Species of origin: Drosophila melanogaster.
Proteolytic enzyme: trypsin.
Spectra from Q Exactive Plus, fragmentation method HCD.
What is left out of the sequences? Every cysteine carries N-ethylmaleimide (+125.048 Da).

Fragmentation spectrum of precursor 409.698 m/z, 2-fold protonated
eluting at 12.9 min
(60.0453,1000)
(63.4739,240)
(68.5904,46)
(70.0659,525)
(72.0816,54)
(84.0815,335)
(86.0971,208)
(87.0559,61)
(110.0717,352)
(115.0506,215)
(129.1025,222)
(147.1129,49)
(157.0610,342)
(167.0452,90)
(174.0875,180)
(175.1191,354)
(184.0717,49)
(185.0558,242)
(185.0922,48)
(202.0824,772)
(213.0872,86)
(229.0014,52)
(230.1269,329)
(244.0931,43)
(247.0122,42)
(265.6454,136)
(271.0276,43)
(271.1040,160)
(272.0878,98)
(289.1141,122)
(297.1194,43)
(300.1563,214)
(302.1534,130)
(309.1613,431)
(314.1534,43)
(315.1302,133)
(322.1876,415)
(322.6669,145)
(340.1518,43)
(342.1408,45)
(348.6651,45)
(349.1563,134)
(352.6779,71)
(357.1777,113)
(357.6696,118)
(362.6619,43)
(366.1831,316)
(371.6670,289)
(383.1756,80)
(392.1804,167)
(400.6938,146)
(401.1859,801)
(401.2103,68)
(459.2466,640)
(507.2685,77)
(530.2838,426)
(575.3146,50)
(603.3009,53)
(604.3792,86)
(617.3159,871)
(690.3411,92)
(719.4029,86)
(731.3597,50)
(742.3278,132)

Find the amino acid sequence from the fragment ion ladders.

The neutral mass is 817.381 Da for the 2+ precursor at m/z 409.698.

y series, read from the C-terminus, beginning at water plus a proton (19.018):
y1 175.1191: +156.1013 = R
y2 322.1876: +147.0685 = F
y3 459.2466: +137.0590 = H
y4 530.2838: +71.0372 = A
y5 617.3159: +87.0321 = S
y6 731.3597: +114.0438 = N
Subtract the last y ion from the whole peptide (MH+): 87.03 = S

Series: b; read from: N-terminus; start: a proton (1.007):
b2 202.0824: +201.0751 = possibly N + S
b3 289.1141: +87.0317 = S

The sequence assigned to this spectrum is SNSAHFR, and its computed mass is 817.383 Da.

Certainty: 0.99
Fragment assignments: 60.0453 is a(1); 87.0559 is imm(N); 110.0717 is imm(H); 174.0875 is a(2); 175.1191 is y(1); 184.0717 is b(2)-H2O; 185.0558 is b(2)-NH3; 202.0824 is b(2); 265.6454 is y(4)++; 271.1040 is b(3)-H2O; 272.0878 is b(3)-NH3; 289.1141 is b(3); 300.1563 is y(5)-H2O++; 309.1613 is y(5)++; 322.1876 is y(2); 342.1408 is b(4)-H2O; 357.1777 is y(6)-H2O++; 357.6696 is y(6)-NH3++; 366.1831 is y(6)++; 400.6938 is parent-H2O++; 401.1859 is parent-NH3++; 459.2466 is y(3); 530.2838 is y(4); 617.3159 is y(5); 731.3597 is y(6)